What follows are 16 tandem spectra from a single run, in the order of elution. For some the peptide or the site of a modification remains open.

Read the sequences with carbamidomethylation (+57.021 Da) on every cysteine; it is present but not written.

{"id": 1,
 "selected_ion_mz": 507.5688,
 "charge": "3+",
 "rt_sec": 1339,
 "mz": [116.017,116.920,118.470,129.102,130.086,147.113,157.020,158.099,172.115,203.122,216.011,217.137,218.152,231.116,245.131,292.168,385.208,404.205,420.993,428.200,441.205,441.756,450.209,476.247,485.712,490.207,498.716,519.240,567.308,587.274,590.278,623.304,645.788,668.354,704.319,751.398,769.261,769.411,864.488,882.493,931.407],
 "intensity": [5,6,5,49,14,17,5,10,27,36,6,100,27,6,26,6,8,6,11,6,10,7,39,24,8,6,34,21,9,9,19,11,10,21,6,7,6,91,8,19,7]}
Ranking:
1) MVKEAEENADADAK (prob. 0.90)
Theoretical neutral mass: 1519.6824 Da | Precursor error: +1.4 ppm | Backbone bonds with an ion: 6 of 13 | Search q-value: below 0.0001 | Taxon: Bacillus atrophaeus | Observed mass: 1519.685 Da | Stretches of unproven order: M1-V2, K3-E7, D10-D12
Peak labels: {"y1": 147.11, "y2": 218.15, "y5": 519.24, "y6": 590.28, "y7": 704.32, "y12++": 645.79, "b2": 231.12, "b8": 931.41, "y1-H2O": 129.10, "y1-NH3": 130.09, "a2": 203.12}

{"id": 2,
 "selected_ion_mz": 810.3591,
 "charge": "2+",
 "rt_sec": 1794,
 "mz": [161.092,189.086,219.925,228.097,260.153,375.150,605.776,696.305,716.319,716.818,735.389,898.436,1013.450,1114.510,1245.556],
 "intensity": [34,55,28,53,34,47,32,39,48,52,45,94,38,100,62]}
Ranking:
1) TSGEMTDYTTKEEK (prob. 0.90)
Theoretical neutral mass: 1618.7032 Da | Precursor error: +0.3 ppm | Backbone bonds with an ion: 5 of 13 | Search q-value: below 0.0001 | Taxon: Bacillus atrophaeus | Observed mass: 1618.704 Da | Stretches of unproven order: T1-S2, G3-E4, T6-D7, T9-K14
Peak labels: {"y6": 735.39, "y7": 898.44, "y9": 1114.51, "y10": 1245.56, "y12++": 716.32, "b2": 189.09, "b4": 375.15, "b3-H2O": 228.10, "a2": 161.09, "y12++ 13C": 716.82}

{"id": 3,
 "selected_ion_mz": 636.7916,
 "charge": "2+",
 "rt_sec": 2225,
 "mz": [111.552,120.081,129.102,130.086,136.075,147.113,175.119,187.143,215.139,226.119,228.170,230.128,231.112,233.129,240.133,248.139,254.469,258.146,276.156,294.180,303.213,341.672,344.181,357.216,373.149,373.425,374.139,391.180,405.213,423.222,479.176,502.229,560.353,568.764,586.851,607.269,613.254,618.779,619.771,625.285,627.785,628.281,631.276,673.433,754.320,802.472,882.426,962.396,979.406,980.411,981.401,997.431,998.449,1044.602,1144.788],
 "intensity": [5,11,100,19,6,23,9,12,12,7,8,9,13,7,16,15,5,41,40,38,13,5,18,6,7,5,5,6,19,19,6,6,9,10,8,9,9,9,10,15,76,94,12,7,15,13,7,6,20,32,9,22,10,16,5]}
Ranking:
1) QFDKESFDEK (prob. 0.99)
Theoretical neutral mass: 1271.5670 Da | Precursor error: +1.3 ppm | Backbone bonds with an ion: 6 of 9 | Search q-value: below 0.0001 | Taxon: Bacillus atrophaeus | Observed mass: 1271.569 Da | Stretches of unproven order: Q1-D3, S6-F7
Peak labels: {"y1": 147.11, "y2": 276.16, "y3": 391.18, "y5": 625.29, "y6": 754.32, "y7": 882.43, "b8": 997.43, "y1-H2O": 129.10, "y1-NH3": 130.09, "y2-H2O": 258.15, "y5-H2O": 607.27, "b3-H2O": 373.15, "b3-NH3": 374.14, "b4-NH3": 502.23, "b5-NH3": 631.28, "b8-H2O": 979.41, "b8-NH3": 980.41, "a2": 248.14, "precursor-H2O++": 627.79, "precursor-NH3++": 628.28, "internal-ESFD": 479.18, "immonium F": 120.08}
Probably mixed in: VKEIEISGIRK (2+), giving b2 228.17, y2 303.21, b3 357.22, y5 560.35, y6 673.43, y9 1044.60

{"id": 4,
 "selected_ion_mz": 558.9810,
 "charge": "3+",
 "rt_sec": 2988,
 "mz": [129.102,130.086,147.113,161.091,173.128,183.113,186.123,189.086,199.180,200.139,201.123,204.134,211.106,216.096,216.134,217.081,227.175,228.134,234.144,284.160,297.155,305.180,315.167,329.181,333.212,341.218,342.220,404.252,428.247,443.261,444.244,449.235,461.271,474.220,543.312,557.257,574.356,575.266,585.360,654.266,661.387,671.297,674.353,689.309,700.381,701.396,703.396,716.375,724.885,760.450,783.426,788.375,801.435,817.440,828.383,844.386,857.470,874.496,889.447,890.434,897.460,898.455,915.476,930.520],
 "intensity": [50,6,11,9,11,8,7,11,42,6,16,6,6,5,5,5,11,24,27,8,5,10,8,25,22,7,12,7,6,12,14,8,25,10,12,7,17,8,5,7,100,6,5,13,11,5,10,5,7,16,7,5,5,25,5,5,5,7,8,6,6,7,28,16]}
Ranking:
1) LIKETDTNVTVQVSK (prob. 0.99)
Theoretical neutral mass: 1673.9200 Da | Precursor error: +0.7 ppm | Backbone bonds with an ion: 10 of 14 | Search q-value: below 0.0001 | Taxon: Bacillus atrophaeus | Observed mass: 1673.921 Da | Stretches of unproven order: K3-T5, T10-V11
Peak labels: {"y1": 147.11, "y2": 234.14, "y3": 333.21, "y4": 461.27, "y6": 661.39, "y7": 760.45, "y8": 874.50, "y13++": 724.89, "b2": 227.18, "b5": 585.36, "b6": 700.38, "b7": 801.44, "b8": 915.48, "y1-H2O": 129.10, "y1-NH3": 130.09, "y2-H2O": 216.13, "y4-H2O": 443.26, "y4-NH3": 444.24, "y5-NH3": 543.31, "y8-NH3": 857.47, "y13-NH3++": 716.38, "b7-H2O": 783.43, "b8-H2O": 897.46, "b8-NH3": 898.46, "b8-H2O++": 449.24, "a2": 199.18, "internal-VT-CO": 173.13, "internal-VT-H2O": 183.11, "internal-VQ-CO": 200.14, "internal-VT": 201.12, "internal-TN": 216.10, "internal-TD": 217.08, "internal-VQ": 228.13, "internal-TNV-H2O": 297.16, "internal-TNV": 315.17, "internal-TVQ": 329.18, "internal-VTVQ": 428.25, "internal-KETD": 474.22}
Probably mixed in: TSLNEAVVTGK (2+), giving b2 189.09, y2 204.13, y3 305.18, y4 404.25, y6 574.36, y7 703.40, y8 817.44, y9 930.52

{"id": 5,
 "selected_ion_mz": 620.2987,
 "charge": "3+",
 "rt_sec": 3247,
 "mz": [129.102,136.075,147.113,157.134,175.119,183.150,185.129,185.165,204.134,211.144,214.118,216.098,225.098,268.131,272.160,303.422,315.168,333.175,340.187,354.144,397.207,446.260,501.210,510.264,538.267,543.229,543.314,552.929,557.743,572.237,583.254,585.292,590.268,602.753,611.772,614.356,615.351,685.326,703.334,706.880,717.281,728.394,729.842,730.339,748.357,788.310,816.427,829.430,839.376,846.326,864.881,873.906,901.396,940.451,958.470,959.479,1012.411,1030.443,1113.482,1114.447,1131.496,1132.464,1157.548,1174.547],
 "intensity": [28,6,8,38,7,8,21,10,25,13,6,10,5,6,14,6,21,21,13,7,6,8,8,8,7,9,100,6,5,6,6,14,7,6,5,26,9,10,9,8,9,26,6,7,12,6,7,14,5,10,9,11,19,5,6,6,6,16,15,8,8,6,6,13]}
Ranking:
1) LAESHFSEETNAPLEGK (prob. 0.99)
Theoretical neutral mass: 1857.8745 Da | Precursor error: -0.1 ppm | Backbone bonds with an ion: 13 of 16 | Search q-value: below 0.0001 | Taxon: Bacillus atrophaeus | Observed mass: 1857.874 Da | Stretches of unproven order: L1-A2, E3-S4, S7-E8
Peak labels: {"y1": 147.11, "y2": 204.13, "y3": 333.18, "y4": 446.26, "y5": 543.31, "y5++": 272.16, "y6": 614.36, "y7": 728.39, "y8": 829.43, "y9": 958.47, "y11": 1174.55, "y13++": 729.84, "b2": 185.13, "b5": 538.27, "b6": 685.33, "b8": 901.40, "b9": 1030.44, "b10": 1131.50, "y1-H2O": 129.10, "y3-H2O": 315.17, "y11-NH3": 1157.55, "y16-NH3++": 864.88, "b10-H2O": 1113.48, "a2": 157.13, "a5": 510.26, "internal-PL-CO": 183.15, "internal-PL": 211.14, "internal-TN": 216.10, "internal-SH": 225.10, "internal-PLE": 340.19, "internal-PLEG": 397.21, "internal-ESHF": 501.21, "y13++ 13C": 730.34, "y9 13C": 959.48}

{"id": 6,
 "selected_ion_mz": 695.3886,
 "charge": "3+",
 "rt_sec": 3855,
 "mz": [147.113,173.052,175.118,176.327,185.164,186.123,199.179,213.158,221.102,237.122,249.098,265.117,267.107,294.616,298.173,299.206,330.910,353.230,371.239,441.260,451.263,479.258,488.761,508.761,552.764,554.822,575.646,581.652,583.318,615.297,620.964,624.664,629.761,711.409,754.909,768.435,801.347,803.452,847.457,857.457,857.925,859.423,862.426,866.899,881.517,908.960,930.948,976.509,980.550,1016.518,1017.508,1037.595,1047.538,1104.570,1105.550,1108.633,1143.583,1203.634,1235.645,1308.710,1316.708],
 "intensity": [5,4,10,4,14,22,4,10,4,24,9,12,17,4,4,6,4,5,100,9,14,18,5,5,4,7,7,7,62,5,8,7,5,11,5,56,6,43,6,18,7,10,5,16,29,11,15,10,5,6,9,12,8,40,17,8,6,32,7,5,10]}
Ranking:
1) LVEHPSIAEAGVIGKPDPVR (prob. 0.99)
Theoretical neutral mass: 2083.1426 Da | Precursor error: +0.7 ppm | Backbone bonds with an ion: 15 of 19 | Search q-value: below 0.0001 | Taxon: Bacillus atrophaeus | Observed mass: 2083.144 Da | Stretches of unproven order: L1-V2, S6-I7, P16-D17, P18-V19
Peak labels: {"y1": 175.12, "y3": 371.24, "y3++": 186.12, "y5": 583.32, "y6": 711.41, "y7": 768.44, "y8": 881.52, "y8++": 441.26, "y10": 1037.60, "y11": 1108.63, "y11++": 554.82, "y13": 1308.71, "y15++": 754.91, "y16++": 803.45, "y17+++": 581.65, "y18+++": 624.66, "b2": 213.16, "b4": 479.26, "b8": 847.46, "b9": 976.51, "b9++": 488.76, "b10": 1047.54, "b11": 1104.57, "b12": 1203.63, "b13": 1316.71, "b17++": 857.46, "y3-H2O": 353.23, "a2": 185.16, "a4": 451.26, "internal-EH-H2O": 249.10, "internal-EH": 267.11, "internal-PSI": 298.17, "internal-IGK": 299.21}

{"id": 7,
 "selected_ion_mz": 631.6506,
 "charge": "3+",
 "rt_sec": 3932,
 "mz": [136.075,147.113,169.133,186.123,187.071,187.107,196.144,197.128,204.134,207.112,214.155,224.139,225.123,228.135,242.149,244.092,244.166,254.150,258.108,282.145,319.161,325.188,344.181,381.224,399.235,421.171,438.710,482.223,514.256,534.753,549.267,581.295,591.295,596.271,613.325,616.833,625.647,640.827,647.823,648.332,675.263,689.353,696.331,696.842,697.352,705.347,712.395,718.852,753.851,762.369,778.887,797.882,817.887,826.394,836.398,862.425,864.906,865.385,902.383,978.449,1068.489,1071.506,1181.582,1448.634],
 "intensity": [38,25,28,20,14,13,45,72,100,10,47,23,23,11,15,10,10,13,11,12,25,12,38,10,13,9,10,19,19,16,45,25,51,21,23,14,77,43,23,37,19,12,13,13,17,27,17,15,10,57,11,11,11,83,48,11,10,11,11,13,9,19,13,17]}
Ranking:
1) QLGANEVISREDVYDGK (prob. 0.99)
Theoretical neutral mass: 1891.9276 Da | Precursor error: +1.3 ppm | Backbone bonds with an ion: 13 of 16 | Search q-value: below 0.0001 | Taxon: Bacillus atrophaeus | Observed mass: 1891.930 Da | Stretches of unproven order: Q1-L2, S9-E11
Peak labels: {"y1": 147.11, "y2": 204.13, "y3": 319.16, "y4": 482.22, "y5": 581.30, "y6": 696.33, "y9": 1068.49, "y9++": 534.75, "y10": 1181.58, "y10++": 591.30, "y11++": 640.83, "y12++": 705.35, "y13++": 762.37, "y14++": 797.88, "y15++": 826.39, "b2": 242.15, "y2-H2O": 186.12, "y2-NH3": 187.11, "y12-NH3++": 696.84, "y13-NH3++": 753.85, "y15-NH3++": 817.89, "b2-H2O": 224.14, "b2-NH3": 225.12, "b3-NH3": 282.15, "b6-NH3": 596.27, "b12-H2O++": 647.82, "b13-H2O++": 697.35, "b14-H2O++": 778.89, "b15-H2O++": 836.40, "b16-H2O++": 864.91, "a2": 214.16, "precursor-H2O+++": 625.65, "internal-NE": 244.09, "immonium Y": 136.08}

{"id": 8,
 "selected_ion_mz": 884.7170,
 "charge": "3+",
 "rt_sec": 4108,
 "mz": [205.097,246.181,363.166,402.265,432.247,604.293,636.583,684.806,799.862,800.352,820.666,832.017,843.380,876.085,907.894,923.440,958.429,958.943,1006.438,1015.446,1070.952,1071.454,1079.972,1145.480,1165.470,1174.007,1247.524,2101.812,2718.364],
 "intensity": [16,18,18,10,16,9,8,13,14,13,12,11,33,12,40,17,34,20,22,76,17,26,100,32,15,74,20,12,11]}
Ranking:
1) SAFGMENTESTESRSDQESFGEVK (prob. 0.99)
Theoretical neutral mass: 2651.1293 Da | Precursor error: -0.1 ppm | Backbone bonds with an ion: 12 of 23 | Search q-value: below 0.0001 | Taxon: Bacillus atrophaeus | Observed mass: 2651.129 Da | Stretches of unproven order: S1-A2, T11-D16, Q17-F20, G21-E22, V23-K24
Peak labels: {"y2": 246.18, "y4": 432.25, "y8": 923.44, "y14++": 799.86, "y15++": 843.38, "y16++": 907.89, "y17++": 958.43, "y18++": 1015.45, "y19++": 1079.97, "y20++": 1145.48, "y21++": 1174.01, "y22++": 1247.52, "b4": 363.17, "y18-H2O++": 1006.44, "y19-H2O++": 1070.95, "y19-NH3++": 1071.45, "y21-NH3++": 1165.47, "internal-FG": 205.10}

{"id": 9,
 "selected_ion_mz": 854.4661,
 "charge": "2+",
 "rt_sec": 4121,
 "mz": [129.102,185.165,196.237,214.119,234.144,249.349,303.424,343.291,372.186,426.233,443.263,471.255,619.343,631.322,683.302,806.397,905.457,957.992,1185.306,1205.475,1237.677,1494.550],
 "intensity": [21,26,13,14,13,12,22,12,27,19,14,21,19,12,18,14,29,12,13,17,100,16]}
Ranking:
1) TGVNVPGHAVACIVVSK (prob. 0.60)
Observed mass: 1706.918 Da
Peak labels: {"y2": 234.14, "y12": 1237.68, "y12++": 619.34, "b4": 372.19, "b5": 471.26, "y1-H2O": 129.10, "a5": 443.26}

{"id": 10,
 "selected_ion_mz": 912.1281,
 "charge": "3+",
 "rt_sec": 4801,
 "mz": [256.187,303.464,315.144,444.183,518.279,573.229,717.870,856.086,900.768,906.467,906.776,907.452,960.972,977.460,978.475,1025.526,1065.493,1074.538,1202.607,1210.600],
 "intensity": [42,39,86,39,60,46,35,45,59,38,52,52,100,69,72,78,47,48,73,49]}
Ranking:
1) WQEEIKPHQQDLQKEIADIEEK (prob. 0.90)
Theoretical neutral mass: 2733.3610 Da | Precursor error: +0.5 ppm | Backbone bonds with an ion: 7 of 21 | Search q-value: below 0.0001 | Taxon: Bacillus atrophaeus | Observed mass: 2733.362 Da | Stretches of unproven order: W1-Q2, I5-K6, P7-L12, K14-D18, I19-K22
Peak labels: {"y4": 518.28, "y9": 1074.54, "y10": 1202.61, "y16++": 960.97, "y20++": 1210.60, "b2": 315.14, "b3": 444.18, "b4": 573.23, "precursor-NH3+++": 906.47}

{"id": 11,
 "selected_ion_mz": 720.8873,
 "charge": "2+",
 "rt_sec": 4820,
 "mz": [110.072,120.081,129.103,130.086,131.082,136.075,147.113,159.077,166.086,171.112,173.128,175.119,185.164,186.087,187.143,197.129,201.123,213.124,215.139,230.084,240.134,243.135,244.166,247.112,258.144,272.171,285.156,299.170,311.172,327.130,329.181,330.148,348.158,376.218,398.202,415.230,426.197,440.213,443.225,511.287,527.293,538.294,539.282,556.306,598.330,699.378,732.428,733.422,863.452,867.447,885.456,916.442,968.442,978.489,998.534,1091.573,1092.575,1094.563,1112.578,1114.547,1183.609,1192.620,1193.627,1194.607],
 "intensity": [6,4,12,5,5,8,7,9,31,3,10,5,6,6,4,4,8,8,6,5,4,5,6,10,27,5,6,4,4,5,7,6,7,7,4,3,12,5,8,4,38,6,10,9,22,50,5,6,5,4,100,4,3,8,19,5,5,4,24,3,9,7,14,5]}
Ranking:
1) SAVANIWTAPASPR (prob. 0.90)
Theoretical neutral mass: 1439.7521 Da | Precursor error: +5.5 ppm | Backbone bonds with an ion: 10 of 13 | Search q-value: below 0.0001 | Taxon: Bacillus atrophaeus | Observed mass: 1439.760 Da | Stretches of unproven order: S1-A2, P10-S12
Peak labels: {"y1": 175.12, "y2": 272.17, "y5": 527.29, "y6": 598.33, "y7": 699.38, "y8": 885.46, "y9": 998.53, "y10": 1112.58, "y11": 1183.61, "b2": 159.08, "b3": 258.14, "b4": 329.18, "b5": 443.23, "b6": 556.31, "y8-H2O": 867.45, "y10-H2O": 1094.56, "b3-H2O": 240.13, "b4-H2O": 311.17, "b5-NH3": 426.20, "b6-H2O": 538.29, "b6-NH3": 539.28, "a2": 131.08, "a5": 415.23, "internal-AV": 171.11, "internal-AN": 186.09, "internal-VAN": 285.16, "internal-ANI": 299.17}
Probably mixed in: VM[Oxidation]TLDMGTVVAGTK (2+), giving y1 147.11, b2 247.11, b3 348.16, y4 376.22, y8 732.43, y10 978.49, y11 1091.57, y12 1192.62

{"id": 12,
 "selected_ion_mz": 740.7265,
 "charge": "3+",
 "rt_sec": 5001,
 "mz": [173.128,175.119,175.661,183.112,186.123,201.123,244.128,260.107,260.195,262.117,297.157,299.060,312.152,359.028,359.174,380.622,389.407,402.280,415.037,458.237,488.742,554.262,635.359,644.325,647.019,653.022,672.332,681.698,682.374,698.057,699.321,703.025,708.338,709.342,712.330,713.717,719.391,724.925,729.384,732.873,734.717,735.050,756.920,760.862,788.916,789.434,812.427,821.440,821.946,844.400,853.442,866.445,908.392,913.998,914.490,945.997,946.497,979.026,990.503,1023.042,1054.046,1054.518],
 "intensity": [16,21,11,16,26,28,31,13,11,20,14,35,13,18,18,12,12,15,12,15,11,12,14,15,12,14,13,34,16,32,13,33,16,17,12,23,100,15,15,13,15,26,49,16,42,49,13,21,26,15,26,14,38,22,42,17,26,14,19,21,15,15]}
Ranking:
1) LSEGKEPLTVRDVLEM[Oxidation]M[Oxidation]IK (prob. 0.90)
Theoretical neutral mass: 2219.1541 Da | Precursor error: +1.6 ppm | Backbone bonds with an ion: 7 of 18 | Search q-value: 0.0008 | Taxon: Bacillus atrophaeus | Observed mass: 2219.158 Da | Stretches of unproven order: G4-K5, P7-E15, I18-K19
Peak labels: {"y2": 260.20, "y4": 554.26, "y13++": 788.92, "y14++": 853.44, "y16++": 946.00, "y18++": 1054.05, "y18+++": 703.03, "b2": 201.12, "b6": 644.33, "y13-CH4SO++": 756.92, "y14-CH4SO++": 821.44, "y16-CH4SO++": 914.00, "b2-H2O": 183.11, "b3-H2O": 312.15, "a2": 173.13, "precursor-CH4SO+++": 719.39, "precursor-H2O+++": 734.72, "precursor-NH3+++": 735.05, "y14-CH4SO++ 13C": 821.95, "y16++ 13C": 946.50}

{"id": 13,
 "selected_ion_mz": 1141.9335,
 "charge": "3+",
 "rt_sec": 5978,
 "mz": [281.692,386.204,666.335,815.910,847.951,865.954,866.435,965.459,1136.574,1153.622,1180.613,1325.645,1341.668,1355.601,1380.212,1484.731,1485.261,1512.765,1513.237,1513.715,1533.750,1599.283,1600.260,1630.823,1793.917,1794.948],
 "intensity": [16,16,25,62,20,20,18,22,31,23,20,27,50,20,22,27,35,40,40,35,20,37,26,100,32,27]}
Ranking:
1) VKTAGPSTPVEITGLNEVPHAGDQFLVFKDEK (prob. 0.60)
Observed mass: 3422.779 Da
Peak labels: {"y5": 666.34, "y9": 1153.62, "y13": 1533.75, "y14": 1630.82, "y14++": 815.91, "y24++": 1341.67, "y28++": 1512.77, "b17++": 847.95, "internal-TGLN": 386.20}

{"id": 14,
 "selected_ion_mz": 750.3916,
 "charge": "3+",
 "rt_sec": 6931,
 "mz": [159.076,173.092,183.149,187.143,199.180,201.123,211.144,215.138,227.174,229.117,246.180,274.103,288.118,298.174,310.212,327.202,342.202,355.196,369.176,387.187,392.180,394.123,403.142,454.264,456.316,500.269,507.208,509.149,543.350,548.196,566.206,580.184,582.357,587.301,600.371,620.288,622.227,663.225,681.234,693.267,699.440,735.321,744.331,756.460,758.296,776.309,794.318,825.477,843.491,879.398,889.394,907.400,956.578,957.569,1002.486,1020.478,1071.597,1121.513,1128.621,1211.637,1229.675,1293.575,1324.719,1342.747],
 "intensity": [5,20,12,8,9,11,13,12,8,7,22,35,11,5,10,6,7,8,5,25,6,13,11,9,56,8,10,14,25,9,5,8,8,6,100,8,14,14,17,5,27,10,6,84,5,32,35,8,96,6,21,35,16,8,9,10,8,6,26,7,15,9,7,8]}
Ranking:
1) TADDYDLILTGDLSGVGSPIVK (prob. 0.99)
Theoretical neutral mass: 2248.1475 Da | Precursor error: +2.4 ppm | Backbone bonds with an ion: 18 of 21 | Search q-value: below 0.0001 | Taxon: Bacillus atrophaeus | Observed mass: 2248.153 Da | Stretches of unproven order: T1-A2, P19-I20, V21-K22
Peak labels: {"y2": 246.18, "y4": 456.32, "y5": 543.35, "y6": 600.37, "y7": 699.44, "y8": 756.46, "y9": 843.49, "y10": 956.58, "y11": 1071.60, "y12": 1128.62, "y13": 1229.68, "y14": 1342.75, "b2": 173.09, "b3": 288.12, "b4": 403.14, "b5": 566.21, "b6": 681.23, "b7": 794.32, "b8": 907.40, "b9": 1020.48, "b12": 1293.58, "y6-H2O": 582.36, "y9-H2O": 825.48, "b5-H2O": 548.20, "b6-H2O": 663.23, "b7-H2O": 776.31, "b8-H2O": 889.39, "b9-H2O": 1002.49, "internal-TG": 159.08, "internal-PI-CO": 183.15, "internal-LT-CO": 187.14, "internal-LI-CO": 199.18, "internal-LS": 201.12, "internal-PI": 211.14, "internal-LT": 215.14, "internal-LI": 227.17, "internal-DL": 229.12, "internal-TGD": 274.10, "internal-SPI": 298.17, "internal-PIV": 310.21, "internal-DLI": 342.20, "internal-GSPI": 355.20, "internal-LTGD": 387.19, "internal-YDL": 392.18, "internal-DDY": 394.12, "internal-DYDL": 507.21, "internal-DDYD": 509.15}

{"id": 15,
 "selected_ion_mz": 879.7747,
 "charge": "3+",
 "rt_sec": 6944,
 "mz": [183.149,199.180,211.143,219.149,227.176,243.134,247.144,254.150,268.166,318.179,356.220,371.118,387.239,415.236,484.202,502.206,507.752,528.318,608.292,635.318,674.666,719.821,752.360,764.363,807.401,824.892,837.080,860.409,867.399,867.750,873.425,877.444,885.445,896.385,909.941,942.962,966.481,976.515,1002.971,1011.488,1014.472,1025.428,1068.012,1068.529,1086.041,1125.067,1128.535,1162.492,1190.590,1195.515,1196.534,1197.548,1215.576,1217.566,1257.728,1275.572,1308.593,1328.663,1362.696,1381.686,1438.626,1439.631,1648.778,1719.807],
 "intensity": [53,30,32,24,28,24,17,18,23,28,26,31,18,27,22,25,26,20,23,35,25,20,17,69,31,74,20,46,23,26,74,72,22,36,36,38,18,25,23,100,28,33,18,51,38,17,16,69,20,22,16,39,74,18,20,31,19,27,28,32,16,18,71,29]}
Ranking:
1) AGYPLGFIVAPIYIHEGWEEGYR (prob. 0.99)
Theoretical neutral mass: 2636.3064 Da | Precursor error: -1.5 ppm | Backbone bonds with an ion: 11 of 22 | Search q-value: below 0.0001 | Taxon: Bacillus atrophaeus | Observed mass: 2636.302 Da | Stretches of unproven order: A1-P4, G6-F7, P11-I12, G17-R23
Peak labels: {"y7": 896.39, "y8": 1025.43, "y9": 1162.49, "y10": 1275.57, "y11": 1438.63, "y11++": 719.82, "y13": 1648.78, "y13++": 824.89, "y14": 1719.81, "y14++": 860.41, "y15++": 909.94, "y16++": 966.48, "y18++": 1068.53, "y19++": 1125.07, "internal-PLG": 268.17, "internal-LGF": 318.18, "internal-PLGF": 415.24, "internal-PLGFI": 528.32, "y11 13C": 1439.63}
Probably mixed in: ESGDLIHDAQELISNHLETVMER (3+), giving y5 635.32, b7 752.36, y6 764.36, y7 877.44, b11 1195.52, y10 1215.58, y11 1328.66

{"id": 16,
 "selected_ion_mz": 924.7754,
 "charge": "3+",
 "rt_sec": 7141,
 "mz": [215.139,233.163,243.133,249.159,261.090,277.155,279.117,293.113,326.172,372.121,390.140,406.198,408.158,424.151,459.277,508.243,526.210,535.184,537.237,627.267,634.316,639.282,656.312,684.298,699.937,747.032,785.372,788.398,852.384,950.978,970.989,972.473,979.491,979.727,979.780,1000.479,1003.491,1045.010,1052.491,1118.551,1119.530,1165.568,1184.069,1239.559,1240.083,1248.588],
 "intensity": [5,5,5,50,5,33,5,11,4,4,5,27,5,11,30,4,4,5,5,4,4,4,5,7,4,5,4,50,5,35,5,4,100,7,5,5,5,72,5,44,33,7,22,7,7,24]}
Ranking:
1) LYEMFMGPLDASIAWSESGLDGARR (prob. 0.90)
Theoretical neutral mass: 2771.3047 Da | Precursor error: -0.1 ppm | Backbone bonds with an ion: 8 of 24 | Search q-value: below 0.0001 | Taxon: Bacillus atrophaeus | Observed mass: 2771.304 Da | Stretches of unproven order: L1-Y2, P8-D10, A11-D21, G22-R25
Peak labels: {"y4": 459.28, "y15++": 788.40, "y18++": 950.98, "y19++": 979.49, "y20++": 1045.01, "y21++": 1118.55, "y22++": 1184.07, "y23++": 1248.59, "b2": 277.16, "b3": 406.20, "b4": 537.24, "b5": 684.30, "y23-NH3++": 1240.08, "a2": 249.16, "a5": 656.31, "internal-EM": 261.09, "internal-MF": 279.12, "internal-YE": 293.11, "internal-PLD": 326.17, "internal-EMF": 408.16, "internal-YEM": 424.15}

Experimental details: Sample origin: Bacillus atrophaeus ATCC 9372. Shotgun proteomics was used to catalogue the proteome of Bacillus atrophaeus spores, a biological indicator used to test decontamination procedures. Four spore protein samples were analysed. The sample: strain: ATCC 9372; material: spores; extract: SDS-PAGE single band, trypsin digest. Proteins were proteolysed with trypsin. MS/MS acquired on Q Exactive HF.